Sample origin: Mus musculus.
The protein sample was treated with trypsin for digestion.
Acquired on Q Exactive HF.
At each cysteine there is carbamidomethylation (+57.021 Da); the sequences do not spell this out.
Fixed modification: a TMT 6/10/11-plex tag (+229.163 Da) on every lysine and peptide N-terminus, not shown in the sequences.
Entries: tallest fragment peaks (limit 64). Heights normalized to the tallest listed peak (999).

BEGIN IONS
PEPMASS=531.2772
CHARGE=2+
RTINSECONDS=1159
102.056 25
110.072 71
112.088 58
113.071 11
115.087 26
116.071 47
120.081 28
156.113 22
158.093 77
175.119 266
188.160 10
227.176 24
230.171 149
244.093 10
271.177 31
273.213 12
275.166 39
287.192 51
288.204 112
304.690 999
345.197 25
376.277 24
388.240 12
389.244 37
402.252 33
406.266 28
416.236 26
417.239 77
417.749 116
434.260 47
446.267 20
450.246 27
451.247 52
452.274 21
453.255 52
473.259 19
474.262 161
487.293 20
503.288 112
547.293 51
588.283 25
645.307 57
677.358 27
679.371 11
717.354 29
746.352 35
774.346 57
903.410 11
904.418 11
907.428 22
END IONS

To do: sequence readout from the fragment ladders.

The 2+ precursor at m/z 531.2772 corresponds to a neutral mass of 1060.540 Da.

y ions, from the C-terminus, starting at water plus a proton (19.018):
y1 175.119: +156.101 = R
y2 288.204: +113.085 = L/I
y4 474.262: +186.058 = possibly A + D, or E + G (order not shown)
y6 717.354: +243.092 = possibly D + Q, or E + N, or G + W (order not shown)
MH+ minus the last y ion: 344.19 = D with the terminal +229.16

The b series is read from the N-terminus and starts from a proton (1.007):
b1 345.197: +344.190 = D with the terminal +229.16
b3 588.283: +243.086 = possibly D + Q, or E + N, or G + W (order not shown)
b4 645.307: +57.024 = G
b5 774.346: +129.039 = E
What remains between the final b ion and the whole peptide (MH+, less water)? 269.19 = possibly L/I + R (order not shown)

Combined: D<gap 243.086>GELR. These steps give only the mass of each gap. Read L as L or I.

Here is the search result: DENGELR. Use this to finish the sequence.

Gap 243.086 -> EN (243.086)
Its calculated mass is 1060.535 Da, and the precursor gives 1060.540.

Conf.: 0.98
Ions assigned: E immonium at 102.056; R-NH3 immonium at 112.088; y1-NH3 at 158.093; y1 at 175.119; intact tag at 230.171; y2-NH3 at 271.177; y2 at 288.204; b1 at 345.197; y4 at 474.262; b3 at 588.283; b4 at 645.307; y6 at 717.354; a5 at 746.352; b5 at 774.346